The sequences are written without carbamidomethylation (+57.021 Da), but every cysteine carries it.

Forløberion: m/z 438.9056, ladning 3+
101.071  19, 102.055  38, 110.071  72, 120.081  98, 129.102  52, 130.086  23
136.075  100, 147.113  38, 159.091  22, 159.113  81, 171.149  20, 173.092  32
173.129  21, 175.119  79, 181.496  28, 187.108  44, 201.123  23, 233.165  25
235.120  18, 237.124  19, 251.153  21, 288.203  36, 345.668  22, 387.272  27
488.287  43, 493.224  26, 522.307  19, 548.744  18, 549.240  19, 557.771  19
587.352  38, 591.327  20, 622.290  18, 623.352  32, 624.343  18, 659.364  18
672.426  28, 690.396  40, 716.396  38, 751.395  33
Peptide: ASAGQALEVAELR
Conf.: 0.90
Modified residues: none | Molecular formula: C55H95N17O20 | Theoretical neutral mass: 1313.6939 Da | Matched intensity: 21% | Bonds covered: 5 of 12 | From protein: Uncharacterized protein (TGME49_272000, S8GJ76) | Protein positions: 1183-1195 | Taxon: Toxoplasma gondii | Measured neutral mass: 1313.695 Da
Fragment matches: 101.071 = imm(Q); 102.055 = imm(E); 175.119 = y(1); 288.203 = y(2); 488.287 = y(4); 587.352 = y(5); 716.396 = y(6)

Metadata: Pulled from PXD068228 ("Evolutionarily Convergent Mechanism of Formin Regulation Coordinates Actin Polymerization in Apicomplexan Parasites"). Material from Toxoplasma gondii ME49 was analysed. Bead-bound proteins boiled in reducing buffer, partly separated on 12% Bis-Tris gel, Coomassie-stained, excised, reduced, alkylated, trypsin-digested in gel; 2 h C18 nanoLC on Orbitrap Eclipse, data-dependent HCD MS2. Recorded for this sample: strain: ME49; extract: in-gel tryptic digest. Digested with trypsin. The experiment used Orbitrap Eclipse as its mass spectrometer.